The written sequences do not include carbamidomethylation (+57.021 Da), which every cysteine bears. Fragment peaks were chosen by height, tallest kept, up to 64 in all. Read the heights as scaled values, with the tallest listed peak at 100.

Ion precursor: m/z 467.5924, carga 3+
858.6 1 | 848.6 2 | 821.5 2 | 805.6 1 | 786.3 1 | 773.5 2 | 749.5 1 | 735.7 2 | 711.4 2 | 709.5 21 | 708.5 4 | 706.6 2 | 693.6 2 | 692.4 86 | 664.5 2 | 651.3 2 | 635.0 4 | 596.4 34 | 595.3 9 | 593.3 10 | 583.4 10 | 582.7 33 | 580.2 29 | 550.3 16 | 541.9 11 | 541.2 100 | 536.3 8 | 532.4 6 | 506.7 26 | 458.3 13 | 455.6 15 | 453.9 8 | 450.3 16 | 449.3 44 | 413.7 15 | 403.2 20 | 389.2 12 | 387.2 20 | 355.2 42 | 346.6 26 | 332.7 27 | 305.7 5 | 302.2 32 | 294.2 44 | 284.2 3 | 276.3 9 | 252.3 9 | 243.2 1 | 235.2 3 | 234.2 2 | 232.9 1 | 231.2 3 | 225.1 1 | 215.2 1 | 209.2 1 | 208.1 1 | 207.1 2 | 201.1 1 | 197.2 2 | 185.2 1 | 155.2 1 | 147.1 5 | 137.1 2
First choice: GHEIVGVIENTPK[Label:13C(6)15N(2)]
Probability: 0.99
Competing matches: none
Formula: C55[13C]6H101N15[15N]2O20; Theoretical neutral mass: 1399.7551 Da; Precursor error: +0.2 ppm; Matched intensity: 29%; Bond coverage: 5 of 12; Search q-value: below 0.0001; Source protein: 4-hydroxy-tetrahydrodipicolinate reductase (dapB, A6QGU7); Organism: Staphylococcus aureus; Neutral mass: 1399.755 Da
Interpreted peaks: y2 at 252.3, y5 at 596.4, y6 at 709.5, y6^2+ at 355.2, b5 at 536.3, b6 at 593.3, b7 at 692.4, b8^2+ at 403.2, y1-H2O at 137.1, y2-NH3 at 235.2

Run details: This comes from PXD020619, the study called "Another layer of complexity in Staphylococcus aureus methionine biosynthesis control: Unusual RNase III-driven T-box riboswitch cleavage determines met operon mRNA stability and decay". The sample comes from Staphylococcus aureus subsp. aureus str. Newman. Sample conditions: strain: Newman; material: cells; medium: chemically defined medium without methionine; treatment: methionine addition after methionine deprivation; dose: 10 mM methionine. Protein cleavage by trypsin. Fragment m/z values are accurate only to about 0.5.